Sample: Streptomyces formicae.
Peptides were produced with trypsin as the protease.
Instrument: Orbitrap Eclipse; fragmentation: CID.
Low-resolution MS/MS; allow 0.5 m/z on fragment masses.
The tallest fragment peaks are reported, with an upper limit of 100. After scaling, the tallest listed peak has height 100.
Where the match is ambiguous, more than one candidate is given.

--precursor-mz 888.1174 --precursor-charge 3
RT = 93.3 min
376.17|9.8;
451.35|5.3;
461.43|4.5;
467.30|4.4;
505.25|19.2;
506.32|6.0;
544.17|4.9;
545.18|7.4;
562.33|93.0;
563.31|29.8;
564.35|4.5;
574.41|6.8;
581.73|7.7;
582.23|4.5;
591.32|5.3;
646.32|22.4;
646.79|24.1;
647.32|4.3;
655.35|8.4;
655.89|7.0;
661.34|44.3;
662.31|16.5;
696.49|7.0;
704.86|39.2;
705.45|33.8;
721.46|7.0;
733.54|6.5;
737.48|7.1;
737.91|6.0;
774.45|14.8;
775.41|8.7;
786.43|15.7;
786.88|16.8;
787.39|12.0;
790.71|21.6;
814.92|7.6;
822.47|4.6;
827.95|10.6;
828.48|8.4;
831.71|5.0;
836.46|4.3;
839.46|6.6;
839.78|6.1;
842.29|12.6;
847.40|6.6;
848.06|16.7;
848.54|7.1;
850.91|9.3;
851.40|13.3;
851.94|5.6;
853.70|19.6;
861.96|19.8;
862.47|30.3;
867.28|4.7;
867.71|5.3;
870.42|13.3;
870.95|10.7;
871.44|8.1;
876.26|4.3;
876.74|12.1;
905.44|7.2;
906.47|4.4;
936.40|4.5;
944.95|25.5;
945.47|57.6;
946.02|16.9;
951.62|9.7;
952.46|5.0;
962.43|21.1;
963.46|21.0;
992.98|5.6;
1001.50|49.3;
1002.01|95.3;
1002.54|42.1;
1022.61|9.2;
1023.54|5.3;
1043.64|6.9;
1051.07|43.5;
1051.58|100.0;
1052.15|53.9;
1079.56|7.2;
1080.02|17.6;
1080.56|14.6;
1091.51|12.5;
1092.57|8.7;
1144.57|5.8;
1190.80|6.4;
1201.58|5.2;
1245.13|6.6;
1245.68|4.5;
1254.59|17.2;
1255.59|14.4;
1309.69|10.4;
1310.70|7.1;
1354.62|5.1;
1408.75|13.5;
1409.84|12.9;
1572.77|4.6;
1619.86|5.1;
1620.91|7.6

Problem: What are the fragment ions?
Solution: 376.17: y3 | 461.43: b2 | 505.25: y4 | 506.32: y4 iso1 | 544.17: y5-H2O | 562.33: y5 | 563.31: y5 iso1 | 574.41: b3 | 655.35: b10++ | 661.34: y6 | 662.31: y6 iso1 | 704.86: b11++ | 721.46: b4 | 774.45: y7 | 775.41: y7 iso1 | 786.88: b12++ | 822.47: b5 | 851.40: b13++ | 870.42: b14-H2O++ | 905.44: y8 | 906.47: y8 iso1 | 944.95: b15++ | 951.62: b6 | 952.46: b6 iso1 | 962.43: y9 | 1002.01: b16++ | 1022.61: b7 | 1023.54: b7 iso1 | 1051.07: b17++ | 1080.02: b18++ | 1091.51: y10 | 1092.57: y10 iso1 | 1254.59: y11 | 1255.59: y11 iso1 | 1309.69: b10 | 1310.70: b10 iso1 | 1408.75: b11 | 1409.84: b11 iso1

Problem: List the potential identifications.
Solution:
1. (tmtpro)-GVIFTEAGTEVYEGMIVGENSR (99%)